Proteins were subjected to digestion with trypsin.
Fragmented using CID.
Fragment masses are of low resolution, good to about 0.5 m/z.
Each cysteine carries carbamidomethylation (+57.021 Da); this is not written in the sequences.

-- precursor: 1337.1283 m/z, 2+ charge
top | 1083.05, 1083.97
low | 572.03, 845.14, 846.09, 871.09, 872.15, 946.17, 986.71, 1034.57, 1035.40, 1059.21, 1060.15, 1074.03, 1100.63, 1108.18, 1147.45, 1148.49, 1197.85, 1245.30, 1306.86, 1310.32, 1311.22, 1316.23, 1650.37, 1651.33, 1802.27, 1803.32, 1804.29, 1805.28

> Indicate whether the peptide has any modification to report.
No.

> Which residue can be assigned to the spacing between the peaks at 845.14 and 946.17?
Gap of 101.03 observed, consistent with residue mass 101.05 for threonine (T).

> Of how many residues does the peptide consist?
23 amino acid residues.

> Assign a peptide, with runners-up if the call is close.
DYTEPPPAPLFEAGELTSWSFYR, high

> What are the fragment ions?
572.03 is y4 | 845.14 is y6 +SW | 946.17 is y7 +T | 1245.30 is y10 +GEL | 1083.05 is y19^2 | 1147.45 is y20^2 +E | 871.09 is b8 | 846.09 is y6 isotope | 872.15 is b8 isotope

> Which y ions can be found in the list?
y4, y6, y7, y10, y19 and y20.